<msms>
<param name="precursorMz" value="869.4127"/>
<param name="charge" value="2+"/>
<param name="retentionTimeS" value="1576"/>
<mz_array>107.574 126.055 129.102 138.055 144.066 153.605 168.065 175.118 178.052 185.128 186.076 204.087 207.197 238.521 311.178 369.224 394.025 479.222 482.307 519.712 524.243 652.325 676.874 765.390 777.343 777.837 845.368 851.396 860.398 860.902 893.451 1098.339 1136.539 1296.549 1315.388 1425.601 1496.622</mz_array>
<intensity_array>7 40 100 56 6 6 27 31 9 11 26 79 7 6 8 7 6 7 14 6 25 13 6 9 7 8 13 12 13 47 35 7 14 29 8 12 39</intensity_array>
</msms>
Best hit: KLAEC[+57.0215]QDQLQGYER - confident
Calculated mass: 1736.8152 Da
Error: -2.5 ppm
Backbone bonds with an ion: 8 of 13
Protein: Outer dense fiber protein 2 (ODF2, Q5BJF6)
Order not fixed by the main ion series: K1-L2, Q6-D7, L9-Q10, G11-E13
Ion assignments: 175.118 y1; 524.243 y4; 765.390 y6; 845.368 b7; 860.398 precursor-H2O 2+; 860.902 precursor-NH3 2+; 893.451 y7; 1136.539 y9; 1296.549 y10; 1425.601 y11; 1496.622 y12

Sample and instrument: The sample was prepared from Homo sapiens. Sample details: material: ejaculated spermatozoa. Ion dissociation was performed by HCD.